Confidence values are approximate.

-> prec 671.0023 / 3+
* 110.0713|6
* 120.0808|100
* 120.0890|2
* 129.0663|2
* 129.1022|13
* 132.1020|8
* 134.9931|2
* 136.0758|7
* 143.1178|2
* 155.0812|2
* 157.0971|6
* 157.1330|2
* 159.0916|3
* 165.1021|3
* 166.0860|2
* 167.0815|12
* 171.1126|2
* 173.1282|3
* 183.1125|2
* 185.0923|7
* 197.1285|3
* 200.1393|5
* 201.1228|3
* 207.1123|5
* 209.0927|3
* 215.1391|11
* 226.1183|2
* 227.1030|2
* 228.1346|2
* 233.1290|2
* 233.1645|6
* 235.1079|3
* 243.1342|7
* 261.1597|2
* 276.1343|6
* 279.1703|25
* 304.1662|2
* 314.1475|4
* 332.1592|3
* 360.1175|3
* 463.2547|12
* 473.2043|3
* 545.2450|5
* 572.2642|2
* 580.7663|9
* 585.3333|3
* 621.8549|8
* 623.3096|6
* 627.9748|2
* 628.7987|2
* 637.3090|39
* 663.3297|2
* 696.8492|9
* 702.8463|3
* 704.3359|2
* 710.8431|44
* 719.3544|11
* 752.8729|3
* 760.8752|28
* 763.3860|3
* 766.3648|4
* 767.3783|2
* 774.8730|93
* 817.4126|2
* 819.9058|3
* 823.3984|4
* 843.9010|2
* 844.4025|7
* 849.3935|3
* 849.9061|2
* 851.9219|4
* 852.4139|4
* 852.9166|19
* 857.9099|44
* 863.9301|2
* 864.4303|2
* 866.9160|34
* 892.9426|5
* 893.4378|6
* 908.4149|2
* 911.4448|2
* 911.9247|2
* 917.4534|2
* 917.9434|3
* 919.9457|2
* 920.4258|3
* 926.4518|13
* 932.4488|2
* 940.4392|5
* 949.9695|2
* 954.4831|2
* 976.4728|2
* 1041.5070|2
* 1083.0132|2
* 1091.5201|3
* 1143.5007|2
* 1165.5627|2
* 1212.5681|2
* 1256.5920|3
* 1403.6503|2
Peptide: GNERFRCPEALFQPSFL, 50%; alternatively GNERFRCPEAIFQPSFL, 50%
Leucine and isoleucine cannot be told apart here.
Measured neutral mass: 2009.985 Da
Peak assignments under the best match:
m/z 132.1020: y1
m/z 279.1703: y2
m/z 463.2547: y4
m/z 545.2450: b9 2+
m/z 580.7663: b10 2+
m/z 637.3090: b11 2+
m/z 710.8431: b12 2+
m/z 774.8730: b13 2+
m/z 823.3984: b14 2+
m/z 866.9160: b15 2+
m/z 261.1597: y2-H2O
m/z 1143.5007: b10-NH3
m/z 1256.5920: b11-NH3
m/z 628.7987: b11-NH3 2+
m/z 1403.6503: b12-NH3
m/z 766.3648: b13-NH3 2+
m/z 857.9099: b15-H2O 2+
m/z 157.0971: internal PS-CO
m/z 167.0815: internal PS-H2O
m/z 185.0923: internal PS
m/z 207.1123: internal SF-CO
m/z 209.0927: internal PE-H2O
m/z 226.1183: internal QP
m/z 227.1030: internal PE
m/z 235.1079: internal SF
m/z 276.1343: internal FQ
m/z 314.1475: internal PSF-H2O
m/z 332.1592: internal PSF
m/z 120.0808: imm F

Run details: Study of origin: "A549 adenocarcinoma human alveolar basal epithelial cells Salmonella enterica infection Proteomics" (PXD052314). Organisms in this study: Escherichia coli and Homo sapiens. Recorded for this sample: strain: A549; material: cells. No digest: the peptides were measured without adding a protease. Acquired on Orbitrap Exploris 480 with HCD.